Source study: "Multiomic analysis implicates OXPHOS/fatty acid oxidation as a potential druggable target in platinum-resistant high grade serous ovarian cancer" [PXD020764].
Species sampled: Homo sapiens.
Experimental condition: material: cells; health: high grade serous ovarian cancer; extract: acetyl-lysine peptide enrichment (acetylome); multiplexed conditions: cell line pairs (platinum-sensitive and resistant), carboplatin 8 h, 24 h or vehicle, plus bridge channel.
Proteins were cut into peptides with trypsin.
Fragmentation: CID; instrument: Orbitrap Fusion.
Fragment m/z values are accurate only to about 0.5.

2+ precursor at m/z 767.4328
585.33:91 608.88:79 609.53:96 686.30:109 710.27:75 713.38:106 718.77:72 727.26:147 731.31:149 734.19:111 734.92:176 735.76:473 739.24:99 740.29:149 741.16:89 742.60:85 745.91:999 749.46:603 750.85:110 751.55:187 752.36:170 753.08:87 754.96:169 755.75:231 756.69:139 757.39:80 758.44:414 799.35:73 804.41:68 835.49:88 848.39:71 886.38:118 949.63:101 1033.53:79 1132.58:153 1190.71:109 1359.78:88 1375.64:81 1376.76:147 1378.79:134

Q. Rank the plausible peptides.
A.
- (tmt)-GGPGSTLSFVGK(ac)R (confidence 0.99)

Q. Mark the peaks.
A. 585.33 b5, 686.30 b6, 735.76 y6, 758.44 p-H2O++, 799.35 b7, 848.39 y7, 886.38 b8, 949.63 y8, 1033.53 b9, 1132.58 b10, 1190.71 y11, 1359.78 b12

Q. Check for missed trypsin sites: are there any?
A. No, none.

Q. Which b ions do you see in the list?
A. b5, b6, b7, b8, b9, b10 and b12.